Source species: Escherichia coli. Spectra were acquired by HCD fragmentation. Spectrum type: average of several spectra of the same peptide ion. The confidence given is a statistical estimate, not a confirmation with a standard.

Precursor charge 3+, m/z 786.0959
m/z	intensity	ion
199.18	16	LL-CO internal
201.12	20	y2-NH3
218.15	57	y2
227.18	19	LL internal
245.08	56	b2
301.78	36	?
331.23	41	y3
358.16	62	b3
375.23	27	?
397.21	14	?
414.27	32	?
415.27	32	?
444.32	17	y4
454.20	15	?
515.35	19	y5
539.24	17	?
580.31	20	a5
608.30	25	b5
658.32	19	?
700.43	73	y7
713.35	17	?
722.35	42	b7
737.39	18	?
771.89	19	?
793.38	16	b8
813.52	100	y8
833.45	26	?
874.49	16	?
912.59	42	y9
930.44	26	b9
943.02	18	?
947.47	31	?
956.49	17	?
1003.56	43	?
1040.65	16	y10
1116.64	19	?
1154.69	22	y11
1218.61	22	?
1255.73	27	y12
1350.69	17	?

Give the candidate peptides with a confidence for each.
* EDLLHGGAHK(+43.01)TNQVLGQALLAK - 0.99

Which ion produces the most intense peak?
m/z 813.52 represents y8, namely the last 8 residues (LGQALLAK), charge 1+.